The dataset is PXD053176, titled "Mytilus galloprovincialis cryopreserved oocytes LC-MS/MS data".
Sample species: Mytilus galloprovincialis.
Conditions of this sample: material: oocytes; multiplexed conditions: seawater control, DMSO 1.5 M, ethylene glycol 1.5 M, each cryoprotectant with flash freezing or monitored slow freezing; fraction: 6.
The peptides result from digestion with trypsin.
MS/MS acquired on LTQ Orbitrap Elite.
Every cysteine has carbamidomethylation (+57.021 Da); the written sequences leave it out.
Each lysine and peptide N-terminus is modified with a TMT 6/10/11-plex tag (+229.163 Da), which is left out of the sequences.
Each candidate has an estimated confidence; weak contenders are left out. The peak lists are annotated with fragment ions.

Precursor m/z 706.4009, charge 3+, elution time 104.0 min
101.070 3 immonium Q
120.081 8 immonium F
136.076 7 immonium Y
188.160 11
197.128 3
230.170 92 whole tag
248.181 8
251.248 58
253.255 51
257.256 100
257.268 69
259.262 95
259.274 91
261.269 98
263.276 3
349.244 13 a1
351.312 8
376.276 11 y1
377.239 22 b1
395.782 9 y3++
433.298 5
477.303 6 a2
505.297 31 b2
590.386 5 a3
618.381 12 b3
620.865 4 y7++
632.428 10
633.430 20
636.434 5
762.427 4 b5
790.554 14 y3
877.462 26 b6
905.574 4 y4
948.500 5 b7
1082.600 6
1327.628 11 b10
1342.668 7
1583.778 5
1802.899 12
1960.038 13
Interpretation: FQLSGDATYN[+0.9840]GKK, almost certain
Chemical formula: C87[13C]12H156N19[15N]3O28; Error: +1.7 ppm; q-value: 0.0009; Residues whose order the peaks leave open: S4-G5, T8-Y9, G11-K12